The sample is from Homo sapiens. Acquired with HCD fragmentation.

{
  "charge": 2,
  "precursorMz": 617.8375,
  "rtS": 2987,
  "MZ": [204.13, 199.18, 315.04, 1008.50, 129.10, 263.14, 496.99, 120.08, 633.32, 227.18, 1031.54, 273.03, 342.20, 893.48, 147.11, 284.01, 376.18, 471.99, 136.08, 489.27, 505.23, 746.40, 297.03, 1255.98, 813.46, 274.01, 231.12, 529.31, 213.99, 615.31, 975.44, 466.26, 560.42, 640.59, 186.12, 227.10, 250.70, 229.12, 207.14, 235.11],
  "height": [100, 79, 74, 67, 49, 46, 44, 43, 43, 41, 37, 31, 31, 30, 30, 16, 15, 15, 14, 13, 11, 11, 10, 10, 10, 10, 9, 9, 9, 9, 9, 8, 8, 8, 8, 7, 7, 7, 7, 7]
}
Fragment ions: 147.11 (y1 +K), 204.13 (y2 +G), 376.18 (y4 +GD), 505.23 (y5 +E), 633.32 (y6 +K), 893.48 (y8 +FL), 1008.50 (y9 +D), 227.18 (b2 +LL), 342.20 (b3 +D), 489.27 (b4 +F), 1031.54 (b9), 129.10 (y1-H2O), 186.12 (y2-H2O), 615.31 (y6-H2O), 199.18 (a2), 229.12 (int(LD)), 120.08 (Imm-F)
First choice: LLDFLKEGDGK (almost certain, 99%)
Precursor mass error: -0.0 ppm
Explained intensity: 62%
Backbone bonds with an ion: 8 of 10
Measured neutral mass: 1233.660 Da